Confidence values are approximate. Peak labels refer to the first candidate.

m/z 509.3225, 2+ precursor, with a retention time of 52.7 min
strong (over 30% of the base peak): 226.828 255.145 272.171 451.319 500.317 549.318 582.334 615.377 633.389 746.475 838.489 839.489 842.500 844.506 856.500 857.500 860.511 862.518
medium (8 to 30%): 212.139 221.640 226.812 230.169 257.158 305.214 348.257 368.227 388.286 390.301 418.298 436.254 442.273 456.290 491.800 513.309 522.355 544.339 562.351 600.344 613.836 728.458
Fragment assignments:
- y2-NH3, 255.145
- y5^2, 257.158
- y2, 272.171
- cleaved tag, 305.214
- y3-NH3, 368.227
- a1, 390.301
- b1, 418.298
- y4, 456.290
- p-H2O^2, 500.317
- y5, 513.309
- b3-H2O, 544.339
- b3, 562.351
- y6-H2O, 582.334
- y6, 600.344
- b4-H2O, 615.377
- b4, 633.389
- b5-H2O, 728.458
- b5, 746.475
Candidate: (+304.21)-LSGALPR (90%) or (+304.21)-IGTGLPR (5%)
The evidence is split between these peptides.
Molecular formula: C39[13C]7H81N11[15N]2O12
Monoisotopic mass: 1016.6303 Da
Precursor mass error: +0.1 ppm
Matched intensity: 38%
Bond coverage: 5 of 6

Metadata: The peptides result from digestion with trypsin. Tandem mass spectra were obtained on Orbitrap Fusion Lumos.